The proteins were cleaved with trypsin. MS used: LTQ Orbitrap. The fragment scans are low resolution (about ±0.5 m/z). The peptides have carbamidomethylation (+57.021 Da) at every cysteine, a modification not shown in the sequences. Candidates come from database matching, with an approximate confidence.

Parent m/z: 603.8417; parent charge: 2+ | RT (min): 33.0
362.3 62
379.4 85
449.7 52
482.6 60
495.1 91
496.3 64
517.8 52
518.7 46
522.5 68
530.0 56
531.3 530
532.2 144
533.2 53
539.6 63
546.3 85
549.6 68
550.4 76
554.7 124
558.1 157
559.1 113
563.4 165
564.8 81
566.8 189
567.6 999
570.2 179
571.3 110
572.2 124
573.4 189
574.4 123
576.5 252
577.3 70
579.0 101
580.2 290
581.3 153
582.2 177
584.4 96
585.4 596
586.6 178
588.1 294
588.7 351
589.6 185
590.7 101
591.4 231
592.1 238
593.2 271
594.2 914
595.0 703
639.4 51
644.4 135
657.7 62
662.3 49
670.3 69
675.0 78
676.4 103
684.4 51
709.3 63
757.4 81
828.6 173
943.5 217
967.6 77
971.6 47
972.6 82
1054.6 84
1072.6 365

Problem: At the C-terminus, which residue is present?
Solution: Lysine, symbol K.

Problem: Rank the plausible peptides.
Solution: K[Label:13C(6)]EDALLYQSK[Label:13C(6)]
Assignment confidence: firm, 99%

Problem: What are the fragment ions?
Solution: y4 (531.3), y5 (644.4), y6 (757.4), y7 (828.6), y8 (943.5), y9 (1072.6), b5 (563.4), b6 (676.4), b8 (967.6), b9 (1054.6), b3-NH3 (362.3), b5-NH3 (546.3), y6^2 or b3 (379.4), y4 13C (532.2)

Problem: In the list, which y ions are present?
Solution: y4, y5, y6, y7, y8 and y9.

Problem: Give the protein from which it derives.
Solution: Emerin (Emd, O08579), residues 80 to 89.

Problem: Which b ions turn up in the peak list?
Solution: b5, b6, b8 and b9.

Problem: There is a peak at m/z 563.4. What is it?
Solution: The peak at m/z 563.4 is the ion b5, which here means the first 5 residues (KEDAL), charge 1+.